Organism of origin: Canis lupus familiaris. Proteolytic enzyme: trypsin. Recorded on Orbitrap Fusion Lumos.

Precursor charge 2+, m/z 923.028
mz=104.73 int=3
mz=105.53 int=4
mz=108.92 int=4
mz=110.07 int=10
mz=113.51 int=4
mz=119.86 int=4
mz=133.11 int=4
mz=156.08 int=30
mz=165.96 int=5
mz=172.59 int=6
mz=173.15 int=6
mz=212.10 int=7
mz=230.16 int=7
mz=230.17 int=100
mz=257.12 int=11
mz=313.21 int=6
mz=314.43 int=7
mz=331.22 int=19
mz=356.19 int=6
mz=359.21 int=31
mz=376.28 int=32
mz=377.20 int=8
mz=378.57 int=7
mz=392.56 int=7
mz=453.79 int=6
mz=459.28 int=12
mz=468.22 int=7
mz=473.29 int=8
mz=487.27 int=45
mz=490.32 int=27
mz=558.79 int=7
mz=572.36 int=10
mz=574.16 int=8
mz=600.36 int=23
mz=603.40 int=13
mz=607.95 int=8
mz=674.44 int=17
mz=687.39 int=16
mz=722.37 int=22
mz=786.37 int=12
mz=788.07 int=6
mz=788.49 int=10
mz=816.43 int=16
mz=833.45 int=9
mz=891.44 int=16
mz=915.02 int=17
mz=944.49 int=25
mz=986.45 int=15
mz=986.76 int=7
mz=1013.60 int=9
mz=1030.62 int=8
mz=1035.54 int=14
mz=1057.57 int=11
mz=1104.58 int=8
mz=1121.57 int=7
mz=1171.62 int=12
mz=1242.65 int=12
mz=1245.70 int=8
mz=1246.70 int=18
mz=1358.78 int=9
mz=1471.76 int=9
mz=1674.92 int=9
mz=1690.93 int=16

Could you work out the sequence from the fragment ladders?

Precursor m/z 923.028 at 2+ works out to 1844.041 Da neutral mass.

y ladder (C-terminus first), start = water + proton (19.018):
y1 376.28: +357.26 = K(+229.16)
y2 490.32: +114.04 = N
y3 603.40: +113.08 = L/I
y4 674.44: +71.04 = A
y? 1245.70: +571.26 = residues not identified by this step
y? 1358.78: +113.08 = L/I
Delta mass, final y ion to intact peptide (MH+): 486.27 = perhaps A + W, or E + Q, after taking off the terminal +229.16 (order unknown)

b ladder, starting at 1.007 for a proton, read from the N-terminus:
b1 359.21: +358.20 = E with the terminal +229.16
b2 487.27: +128.06 = Q
b3 600.36: +113.09 = L/I
b4 687.39: +87.03 = S
b5 816.43: +129.04 = E
b6 944.49: +128.06 = Q
b7 1057.57: +113.08 = L/I
b8 1171.62: +114.05 = N
b9 1242.65: +71.03 = A
From: last b ion; to: whole peptide (MH+ - H2O); difference: 584.39 = residues not identified by this step

Assigned peptide (tmt)-EQISEQLNALNK(tmt), theoretical mass 1844.041 Da. Telling L from I takes more than these masses.

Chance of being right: 99%
What each peak is: tag ion at 230.17; a1 at 331.22; internal-QLN at 356.19; b1 at 359.21; y1 at 376.28; a2 at 459.28; y2-NH3 at 473.29; b2 at 487.27; y2 at 490.32; a3 at 572.36; b3 at 600.36; y3 at 603.40; y4 at 674.44; b4 at 687.39; b5 at 816.43; b6 at 944.49; b7 at 1057.57; b8 at 1171.62; b9 at 1242.65; y9 at 1245.70; y10 at 1358.78